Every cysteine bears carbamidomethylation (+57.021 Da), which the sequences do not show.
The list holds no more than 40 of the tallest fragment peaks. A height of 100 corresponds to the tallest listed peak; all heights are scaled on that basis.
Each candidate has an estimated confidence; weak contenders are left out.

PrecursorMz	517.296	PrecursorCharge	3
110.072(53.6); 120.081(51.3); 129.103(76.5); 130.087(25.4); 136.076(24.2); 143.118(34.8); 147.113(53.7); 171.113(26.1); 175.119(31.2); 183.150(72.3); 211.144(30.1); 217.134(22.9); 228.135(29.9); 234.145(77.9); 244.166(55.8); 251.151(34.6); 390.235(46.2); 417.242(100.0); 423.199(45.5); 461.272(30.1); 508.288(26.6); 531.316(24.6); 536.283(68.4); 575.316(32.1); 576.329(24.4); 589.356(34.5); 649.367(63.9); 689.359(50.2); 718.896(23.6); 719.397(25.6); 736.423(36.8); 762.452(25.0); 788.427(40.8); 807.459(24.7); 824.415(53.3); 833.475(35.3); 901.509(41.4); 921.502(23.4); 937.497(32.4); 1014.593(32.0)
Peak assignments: 110.07 (imm. H), 129.10 (y1-H2O), 130.09 (y1-NH3), 143.12 (a2), 147.11 (y1), 171.11 (b2), 228.14 (internal AGV), 234.15 (y2), 251.15 (internal IH), 390.24 (y4), 423.20 (internal GDIH), 461.27 (y5), 508.29 (a5), 536.28 (b5), 575.32 (y6), 576.33 (y11²⁺), 649.37 (b6), 689.36 (y7), 718.90 (y14²⁺), 719.40 (y14²⁺+i), 762.45 (b7), 788.43 (y8), 901.51 (y9), 1014.59 (y10)
Best match: LGDIHLLVNNAGVSK (99%)
Modifications: none
Chemical formula: C68H116N20O21
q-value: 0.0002
Observed mass: 1548.866 Da

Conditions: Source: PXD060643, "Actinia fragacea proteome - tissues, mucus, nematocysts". organism=Actinia fragacea. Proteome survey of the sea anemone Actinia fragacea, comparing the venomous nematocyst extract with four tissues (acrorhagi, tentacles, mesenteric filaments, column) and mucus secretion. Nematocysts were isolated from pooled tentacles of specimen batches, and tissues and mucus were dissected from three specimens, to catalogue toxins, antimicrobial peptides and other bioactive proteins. Experimental condition: extract: SDT buffer protein extract, trypsin digest. Digestion: trypsin. Instrument used: Q Exactive HF. Fragmentation used: HCD.